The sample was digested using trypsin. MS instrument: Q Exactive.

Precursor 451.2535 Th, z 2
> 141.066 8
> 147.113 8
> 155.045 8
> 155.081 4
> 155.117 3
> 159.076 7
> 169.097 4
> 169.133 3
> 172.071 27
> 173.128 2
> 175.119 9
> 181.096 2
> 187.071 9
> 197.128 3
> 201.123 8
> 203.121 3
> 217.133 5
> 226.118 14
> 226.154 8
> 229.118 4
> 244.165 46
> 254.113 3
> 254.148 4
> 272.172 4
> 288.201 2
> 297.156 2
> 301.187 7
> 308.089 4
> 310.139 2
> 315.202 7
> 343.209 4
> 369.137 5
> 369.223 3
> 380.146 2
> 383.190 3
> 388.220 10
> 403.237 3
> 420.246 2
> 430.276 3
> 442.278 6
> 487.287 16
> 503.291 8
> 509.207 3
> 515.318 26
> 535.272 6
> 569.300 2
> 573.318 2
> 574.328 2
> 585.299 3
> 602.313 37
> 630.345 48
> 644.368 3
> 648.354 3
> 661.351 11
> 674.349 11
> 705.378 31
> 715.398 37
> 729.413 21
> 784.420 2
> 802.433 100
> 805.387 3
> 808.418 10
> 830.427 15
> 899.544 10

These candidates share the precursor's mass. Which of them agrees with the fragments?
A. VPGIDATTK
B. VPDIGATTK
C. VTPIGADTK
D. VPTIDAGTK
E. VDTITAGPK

A

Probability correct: 0.99
Identified fragments: 802.433 = y(8), 630.345 = y(6)-H2O, 705.378 = y(7), 147.113 = y(1), 226.154 = a(3), 535.272 = y(5), 254.148 = b(3), 197.128 = b(2), 169.133 = a(2), 383.190 = internal PGID, 648.354 = y(6), 784.420 = y(8)-H2O, 420.246 = y(4)